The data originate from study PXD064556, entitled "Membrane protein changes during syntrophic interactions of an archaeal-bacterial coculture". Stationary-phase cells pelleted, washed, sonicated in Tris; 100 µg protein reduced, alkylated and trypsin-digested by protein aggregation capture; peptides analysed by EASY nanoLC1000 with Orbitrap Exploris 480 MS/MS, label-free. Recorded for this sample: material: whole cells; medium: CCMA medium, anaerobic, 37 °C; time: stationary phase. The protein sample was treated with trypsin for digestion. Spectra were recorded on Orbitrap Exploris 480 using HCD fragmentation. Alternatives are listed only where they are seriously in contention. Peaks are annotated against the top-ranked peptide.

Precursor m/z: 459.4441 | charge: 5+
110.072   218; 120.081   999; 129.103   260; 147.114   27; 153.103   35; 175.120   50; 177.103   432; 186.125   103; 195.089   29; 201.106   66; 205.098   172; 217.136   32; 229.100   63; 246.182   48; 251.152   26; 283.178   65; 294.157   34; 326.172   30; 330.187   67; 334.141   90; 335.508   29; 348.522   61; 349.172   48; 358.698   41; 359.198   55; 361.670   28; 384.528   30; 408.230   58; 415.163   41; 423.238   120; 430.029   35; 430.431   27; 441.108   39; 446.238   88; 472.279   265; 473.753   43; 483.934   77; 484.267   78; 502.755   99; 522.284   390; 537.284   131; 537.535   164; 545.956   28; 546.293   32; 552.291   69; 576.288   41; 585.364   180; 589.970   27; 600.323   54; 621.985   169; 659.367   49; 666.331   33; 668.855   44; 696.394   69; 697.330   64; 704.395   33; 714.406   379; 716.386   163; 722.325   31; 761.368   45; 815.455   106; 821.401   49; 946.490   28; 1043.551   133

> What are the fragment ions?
{"y1 +R": 175.120, "y3 +TF": 423.238, "y5 +HV": 659.367, "y5^2": 330.187, "y6 +G": 716.386, "y6^2": 358.698, "y7 +V": 815.455, "y7^2": 408.230, "y8 +M": 946.490, "y8^2": 473.753, "y9 +P": 1043.551, "y9^2": 522.284, "y9^3": 348.522, "y11^2 +GV": 600.323, "y12^2 +H": 668.855, "y12^3": 446.238, "y13^3 +I": 483.934, "y15^3 +AD": 545.956, "y17^3 +PM": 621.985, "y20^5 +PGK": 430.029, "b11^2": 576.288, "b11^3": 384.528, "a2": 217.136, "internal-GK": 186.125, "internal-HG": 195.089, "internal-PM-CO": 201.106, "internal-PM": 229.100, "internal-IH": 251.152, "internal-PGK": 283.178, "internal-HGV": 294.157, "Imm-H": 110.072, "Imm-F": 120.081, "y13^3 M+1": 484.267, "y15^3 M+1": 546.293}

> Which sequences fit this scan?
FPGKPMADIHGVPMVGHVTFR
Est. probability: 99%
Looks chimeric with: GFELPEVK, charge 2, m/z 459.75; its peaks: y1 147.114, b2 205.098, y2 246.182, b3 334.141, y4 472.279, y5 585.364, y6 714.406